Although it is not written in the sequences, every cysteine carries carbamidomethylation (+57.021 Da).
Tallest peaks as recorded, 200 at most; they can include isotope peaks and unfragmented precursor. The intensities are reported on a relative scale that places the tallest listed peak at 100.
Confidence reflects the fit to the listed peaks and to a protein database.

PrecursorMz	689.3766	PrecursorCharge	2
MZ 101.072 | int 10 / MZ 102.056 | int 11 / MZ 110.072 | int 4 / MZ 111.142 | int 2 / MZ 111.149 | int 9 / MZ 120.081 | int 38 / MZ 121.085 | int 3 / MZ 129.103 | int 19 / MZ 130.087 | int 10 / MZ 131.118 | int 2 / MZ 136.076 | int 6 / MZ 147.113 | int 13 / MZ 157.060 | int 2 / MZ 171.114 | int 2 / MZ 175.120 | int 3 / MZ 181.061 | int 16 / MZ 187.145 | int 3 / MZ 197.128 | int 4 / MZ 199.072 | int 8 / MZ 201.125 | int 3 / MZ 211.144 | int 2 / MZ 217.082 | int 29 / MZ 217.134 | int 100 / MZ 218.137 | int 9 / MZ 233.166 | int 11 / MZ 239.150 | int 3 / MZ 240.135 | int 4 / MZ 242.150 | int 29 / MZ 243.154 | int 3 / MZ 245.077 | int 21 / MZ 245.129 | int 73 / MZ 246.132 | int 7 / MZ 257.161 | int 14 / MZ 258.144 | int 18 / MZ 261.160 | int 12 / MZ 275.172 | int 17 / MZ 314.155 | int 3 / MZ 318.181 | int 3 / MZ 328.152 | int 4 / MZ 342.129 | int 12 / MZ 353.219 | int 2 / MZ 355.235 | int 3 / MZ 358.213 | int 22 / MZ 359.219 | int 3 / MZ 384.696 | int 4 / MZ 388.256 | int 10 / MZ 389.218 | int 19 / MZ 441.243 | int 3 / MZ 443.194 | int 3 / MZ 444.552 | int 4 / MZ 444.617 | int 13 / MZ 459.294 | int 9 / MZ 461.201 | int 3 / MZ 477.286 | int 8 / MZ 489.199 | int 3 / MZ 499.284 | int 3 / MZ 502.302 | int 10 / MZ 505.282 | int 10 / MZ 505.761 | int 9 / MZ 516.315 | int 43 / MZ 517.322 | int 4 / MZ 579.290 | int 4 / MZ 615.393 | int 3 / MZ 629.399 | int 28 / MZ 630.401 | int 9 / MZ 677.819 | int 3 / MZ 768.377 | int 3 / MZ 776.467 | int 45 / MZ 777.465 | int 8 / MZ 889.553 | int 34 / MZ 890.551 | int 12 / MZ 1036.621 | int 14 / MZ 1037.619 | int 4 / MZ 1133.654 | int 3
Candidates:
1. DEPFLFIGALQK (0.99)
Modifications: none
Elemental formula: C66H100N14O18
Intensity explained: 83%
Cleavages seen: 10 of 11
Protein: Transcription initiation factor TFIID subunit 4B (TAF4B, Q92750)
Neutral mass: 1376.739 Da
Residues whose order the peaks leave open: D1-E2
Peak annotations:
147.11 → y1 +K
275.17 → y2 +Q
388.26 → y3 +L
459.29 → y4 +A
516.32 → y5 +G
629.40 → y6 +I
776.47 → y7 +F
889.55 → y8 +L
1036.62 → y9 +F
245.08 → b2 +DE
342.13 → b3 +P
489.20 → b4 +F
129.10 → y1-H2O
130.09 → y1-NH3
257.16 → y2-H2O
258.14 → y2-NH3
499.28 → y5-NH3
217.08 → a2
461.20 → a4
171.11 → int(IG)
217.13 → int(PF-CO)
233.17 → int(FL-CO)
242.15 → int(LQ)
245.13 → int(PF)
261.16 → int(FL)
318.18 → int(FIG)
355.24 → int(IGAL)
358.21 → int(PFL)
389.22 → int(FIGA)
505.28 → int(PFLF)
101.07 → imm. Q
102.06 → imm. E
120.08 → imm. F
121.09 → imm. F 13C
218.14 → int(PF-CO) 13C
243.15 → int(LQ) 13C
246.13 → int(PF) 13C
359.22 → int(PFL) 13C
517.32 → y5 13C
630.40 → y6 13C
777.47 → y7 13C
890.55 → y8 13C
1037.62 → y9 13C

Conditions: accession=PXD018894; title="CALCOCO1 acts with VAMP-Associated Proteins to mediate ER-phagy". Species sampled: Homo sapiens. Recorded for this sample: strain: Flp-In T-REx HEK293; material: cell lysate; genotype: stable expression of EGFP-CALCOCO1; treatment: bait: EGFP-CALCOCO1; extract: GFP immunoprecipitate. The proteins underwent trypsin digestion. Spectra were recorded on Q Exactive using HCD fragmentation.